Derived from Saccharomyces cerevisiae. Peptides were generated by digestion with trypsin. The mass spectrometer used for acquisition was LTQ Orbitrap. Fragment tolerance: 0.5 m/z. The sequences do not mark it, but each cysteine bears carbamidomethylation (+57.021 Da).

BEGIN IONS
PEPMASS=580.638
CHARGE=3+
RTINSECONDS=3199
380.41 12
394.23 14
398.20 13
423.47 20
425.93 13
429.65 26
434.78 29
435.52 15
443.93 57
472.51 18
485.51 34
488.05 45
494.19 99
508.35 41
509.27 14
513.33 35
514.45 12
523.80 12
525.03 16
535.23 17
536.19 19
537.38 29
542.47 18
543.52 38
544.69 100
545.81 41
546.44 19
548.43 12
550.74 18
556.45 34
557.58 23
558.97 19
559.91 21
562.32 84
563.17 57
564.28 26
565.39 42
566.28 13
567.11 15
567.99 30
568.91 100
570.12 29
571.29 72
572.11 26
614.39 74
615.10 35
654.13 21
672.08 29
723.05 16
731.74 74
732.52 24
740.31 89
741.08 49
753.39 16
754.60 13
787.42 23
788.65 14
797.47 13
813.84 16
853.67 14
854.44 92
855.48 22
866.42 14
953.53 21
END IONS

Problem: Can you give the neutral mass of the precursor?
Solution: Applying (m/z − 1.00728) × 3 yields 1738.892 Da.

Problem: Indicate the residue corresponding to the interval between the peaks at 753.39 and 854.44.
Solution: The spacing of 101.05 matches threonine (T), whose residue mass is 101.05.

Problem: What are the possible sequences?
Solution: IFHDHHVTVEQLMK[Label:13C(6)] (0.99)

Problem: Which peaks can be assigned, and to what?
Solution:
753.39,y6
854.44,y7
953.53,y8
614.39,y10^2
672.08,y11^2
740.31,y12^2
813.84,y13^2
398.20,b3
513.33,b4
787.42,b6
394.23,b6^2
443.93,b7^2
494.19,b8^2 or y12^3
514.45,b4+i
855.48,y7+i

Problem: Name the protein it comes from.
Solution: Mitochondrial protein import protein ZIM17 (ZIM17, P42844), residues 115 to 128.